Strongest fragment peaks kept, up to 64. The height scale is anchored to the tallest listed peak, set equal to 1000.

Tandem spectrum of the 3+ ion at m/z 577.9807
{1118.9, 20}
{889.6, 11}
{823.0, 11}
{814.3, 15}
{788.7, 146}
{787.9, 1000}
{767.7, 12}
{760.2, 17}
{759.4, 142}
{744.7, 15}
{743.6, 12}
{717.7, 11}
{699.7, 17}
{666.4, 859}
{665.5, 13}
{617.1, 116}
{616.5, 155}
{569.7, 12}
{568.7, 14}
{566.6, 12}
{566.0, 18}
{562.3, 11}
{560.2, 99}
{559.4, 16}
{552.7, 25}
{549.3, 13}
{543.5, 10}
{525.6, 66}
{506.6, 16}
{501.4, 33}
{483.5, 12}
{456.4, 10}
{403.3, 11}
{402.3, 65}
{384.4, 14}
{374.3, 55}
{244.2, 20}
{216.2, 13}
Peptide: SAGWVLPVTYFIHNK, probability 90%
Modifications: none
Calculated monoisotopic mass: 1730.9144 Da
Precursor mass error: +3.4 ppm
Intensity explained: 80%
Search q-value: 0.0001
Protein match: Transferrin-like domain-containing protein (SELMODRAFT_4055, D8SR60)
Protein's organism: Selaginella moellendorffii
Stretches of unproven order: S1-A2, P7-K15
Peak identities:
{1118.9, 20} (unassigned)
{889.6, 11} (unassigned)
{823.0, 11} (unassigned)
{814.3, 15} (unassigned)
{788.7, 146} (unassigned)
{787.9, 1000} (y13++)
{767.7, 12} (unassigned)
{760.2, 17} (unassigned)
{759.4, 142} (y12++)
{744.7, 15} (unassigned)
{743.6, 12} (unassigned)
{717.7, 11} (unassigned)
{699.7, 17} (unassigned)
{666.4, 859} (y11++)
{665.5, 13} (unassigned)
{617.1, 116} (unassigned)
{616.5, 155} (y10++)
{569.7, 12} (unassigned)
{568.7, 14} (unassigned)
{566.6, 12} (unassigned)
{566.0, 18} (unassigned)
{562.3, 11} (unassigned)
{560.2, 99} (y9++)
{559.4, 16} (unassigned)
{552.7, 25} (unassigned)
{549.3, 13} (unassigned)
{543.5, 10} (unassigned)
{525.6, 66} (y13+++)
{506.6, 16} (unassigned)
{501.4, 33} (b5)
{483.5, 12} (unassigned)
{456.4, 10} (unassigned)
{403.3, 11} (b4 isotope)
{402.3, 65} (b4)
{384.4, 14} (unassigned)
{374.3, 55} (a4)
{244.2, 20} (y2-NH3)
{216.2, 13} (unassigned)

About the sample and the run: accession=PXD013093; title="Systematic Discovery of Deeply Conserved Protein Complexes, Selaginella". The biological material was derived from Selaginella moellendorffii. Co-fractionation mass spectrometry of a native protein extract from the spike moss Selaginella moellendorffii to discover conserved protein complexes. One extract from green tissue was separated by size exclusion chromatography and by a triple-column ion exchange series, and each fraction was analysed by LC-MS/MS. Recorded for this sample: run type: fraction series; material: green tissue; extract: native protein extract, size exclusion chromatography; fraction: SEC fraction 26. The digestion used trypsin. For these measurements the instrument was Orbitrap Fusion Lumos. Fragment tolerance: 0.5 m/z.